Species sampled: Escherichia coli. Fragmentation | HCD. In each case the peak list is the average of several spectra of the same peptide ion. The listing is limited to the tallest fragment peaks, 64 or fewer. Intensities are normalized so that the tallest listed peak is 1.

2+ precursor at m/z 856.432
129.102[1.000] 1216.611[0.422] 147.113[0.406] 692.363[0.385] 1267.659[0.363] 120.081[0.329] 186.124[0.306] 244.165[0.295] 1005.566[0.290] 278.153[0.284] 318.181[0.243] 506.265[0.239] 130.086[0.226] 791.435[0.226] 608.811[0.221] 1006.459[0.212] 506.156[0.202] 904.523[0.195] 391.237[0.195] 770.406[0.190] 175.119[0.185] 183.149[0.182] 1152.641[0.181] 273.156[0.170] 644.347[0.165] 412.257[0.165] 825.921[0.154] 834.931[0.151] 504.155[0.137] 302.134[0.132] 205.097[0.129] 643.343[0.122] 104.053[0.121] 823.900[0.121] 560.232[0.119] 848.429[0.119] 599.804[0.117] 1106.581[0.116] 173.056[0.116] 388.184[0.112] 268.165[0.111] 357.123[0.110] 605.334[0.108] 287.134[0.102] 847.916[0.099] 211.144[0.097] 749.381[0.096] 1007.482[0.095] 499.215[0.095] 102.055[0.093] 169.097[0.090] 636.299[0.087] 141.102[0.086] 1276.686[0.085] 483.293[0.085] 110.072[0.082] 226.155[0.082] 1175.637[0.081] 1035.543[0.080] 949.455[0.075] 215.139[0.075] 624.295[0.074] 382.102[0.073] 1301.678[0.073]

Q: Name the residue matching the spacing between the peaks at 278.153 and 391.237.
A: A residue mass of 113.084, that of leucine or isoleucine (L/I), matches the observed gap of 113.084.

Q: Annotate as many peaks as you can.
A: 147.113 -> y1 +K, 278.153 -> y2 +M, 391.237 -> y3 +L, 506.265 -> y4 +D, 605.334 -> y5 +V, 692.363 -> y6 +S, 791.435 -> y7 +V, 904.523 -> y8 +L, 1005.566 -> y9 +T, 1152.641 -> y10 +F, 1267.659 -> y11 +D, 770.406 -> y14 2+ +SGK, 173.056 -> b1 +(carb)-E, 560.232 -> b5, 129.102 -> y1-H2O, 130.086 -> y1-NH3, 847.916 -> parent-NH3 2+, 273.156 -> int(SGK), 302.134 -> int(SVD), 388.184 -> int(SGKD), 102.055 -> E immonium, 104.053 -> M immonium, 120.081 -> F immonium, 848.429 -> parent-NH3 2+ isotope

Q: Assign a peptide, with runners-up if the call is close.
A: (carb)-ESGKDFTLVSVDLMK
Assignment confidence: 0.98
Lower-ranked matches: none

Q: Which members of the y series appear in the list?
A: y1, y2, y3, y4, y5, y6, y7, y8, y9, y10, y11 and y14.